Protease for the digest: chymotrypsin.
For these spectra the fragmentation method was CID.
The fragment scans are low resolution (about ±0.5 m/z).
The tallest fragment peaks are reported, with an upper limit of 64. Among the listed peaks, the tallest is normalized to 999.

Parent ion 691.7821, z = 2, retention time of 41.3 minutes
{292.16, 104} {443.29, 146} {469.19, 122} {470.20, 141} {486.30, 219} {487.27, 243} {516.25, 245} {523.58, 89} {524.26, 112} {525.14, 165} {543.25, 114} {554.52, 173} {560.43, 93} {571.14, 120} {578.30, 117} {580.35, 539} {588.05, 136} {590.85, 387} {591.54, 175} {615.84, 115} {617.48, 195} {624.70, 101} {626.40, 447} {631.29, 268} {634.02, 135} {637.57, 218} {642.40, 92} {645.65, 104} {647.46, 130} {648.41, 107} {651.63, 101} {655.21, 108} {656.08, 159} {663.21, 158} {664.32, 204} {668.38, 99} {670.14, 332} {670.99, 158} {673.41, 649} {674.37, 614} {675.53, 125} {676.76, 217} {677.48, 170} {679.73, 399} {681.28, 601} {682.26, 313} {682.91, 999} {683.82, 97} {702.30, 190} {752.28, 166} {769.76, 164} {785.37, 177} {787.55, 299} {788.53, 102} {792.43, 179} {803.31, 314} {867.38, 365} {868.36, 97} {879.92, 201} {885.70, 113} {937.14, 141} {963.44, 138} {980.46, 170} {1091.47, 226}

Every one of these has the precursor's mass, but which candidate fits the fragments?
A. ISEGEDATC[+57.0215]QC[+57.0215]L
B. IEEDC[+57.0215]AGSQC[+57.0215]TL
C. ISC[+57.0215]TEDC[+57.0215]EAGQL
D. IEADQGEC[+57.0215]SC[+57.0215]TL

A; ISEGEDATC[+57.0215]QC[+57.0215]L. The number of matched b and y ions is 11 for A, 2 for B, 3 for C and 1 for D.

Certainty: near certain, 99%
Explained peaks: {"precursor-H2O 2+": 682.91, "y5": 681.28, "y4": 580.35, "y7": 867.38, "b8": 803.31, "y5 13C": 682.26, "b6": 631.29, "b5": 516.25, "b10": 1091.47, "b7": 702.30, "b8-H2O": 785.37, "y6": 752.28, "b9": 963.44, "y2": 292.16, "y7 13C": 868.36}